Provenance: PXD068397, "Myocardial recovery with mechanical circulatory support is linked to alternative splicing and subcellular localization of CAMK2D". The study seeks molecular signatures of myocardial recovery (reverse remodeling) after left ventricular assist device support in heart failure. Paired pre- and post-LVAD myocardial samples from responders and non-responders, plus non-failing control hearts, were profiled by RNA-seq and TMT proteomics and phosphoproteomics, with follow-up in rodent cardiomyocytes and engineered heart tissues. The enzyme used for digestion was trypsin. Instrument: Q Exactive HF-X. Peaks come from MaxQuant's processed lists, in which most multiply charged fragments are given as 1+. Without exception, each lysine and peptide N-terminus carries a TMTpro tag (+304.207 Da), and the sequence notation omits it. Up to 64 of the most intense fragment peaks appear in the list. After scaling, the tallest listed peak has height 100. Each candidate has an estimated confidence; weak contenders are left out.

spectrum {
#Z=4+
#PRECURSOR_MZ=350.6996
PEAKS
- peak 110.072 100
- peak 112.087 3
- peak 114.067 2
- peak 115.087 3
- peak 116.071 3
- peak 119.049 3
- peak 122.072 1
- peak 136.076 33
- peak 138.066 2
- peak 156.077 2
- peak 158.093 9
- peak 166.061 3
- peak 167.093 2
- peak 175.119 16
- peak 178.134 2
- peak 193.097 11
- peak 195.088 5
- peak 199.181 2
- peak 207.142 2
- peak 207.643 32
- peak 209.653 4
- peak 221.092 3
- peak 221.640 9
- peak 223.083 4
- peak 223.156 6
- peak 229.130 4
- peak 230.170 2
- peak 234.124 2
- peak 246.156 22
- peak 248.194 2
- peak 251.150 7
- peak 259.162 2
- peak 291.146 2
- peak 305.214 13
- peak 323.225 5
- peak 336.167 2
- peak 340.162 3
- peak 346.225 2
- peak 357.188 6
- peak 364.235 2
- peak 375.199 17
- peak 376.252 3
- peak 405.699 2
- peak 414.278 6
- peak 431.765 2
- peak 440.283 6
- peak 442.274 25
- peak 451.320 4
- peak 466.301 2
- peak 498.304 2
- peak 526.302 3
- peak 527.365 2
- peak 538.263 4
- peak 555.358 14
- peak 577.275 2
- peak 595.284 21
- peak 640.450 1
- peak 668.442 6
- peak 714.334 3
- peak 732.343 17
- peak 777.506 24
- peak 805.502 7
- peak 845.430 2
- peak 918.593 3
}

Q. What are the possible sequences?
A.
* HLLHGYEAR 99%

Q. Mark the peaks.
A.
110.072 immonium H
112.087 immonium R-NH3
136.076 immonium Y
158.093 y1-NH3+
167.093 int. HG-CO
175.119 y1+
193.097 int. GY-CO
195.088 int. HG
221.092 int. GY
221.640 b1++
223.156 int. LH-CO
229.130 y2-NH3+
246.156 y2+
251.150 int. LH
305.214 cleaved tag
357.188 y3-H2O+
364.235 int. LLH
375.199 y3+
414.278 a1+
431.765 b5++
442.274 b1+
527.365 a2+
538.263 y4+
555.358 b2+
577.275 y5-H2O+
595.284 y5+
640.450 a3+
668.442 b3+
714.334 y6-H2O+
732.343 y6+
777.506 a4+
805.502 b4+
845.430 y7+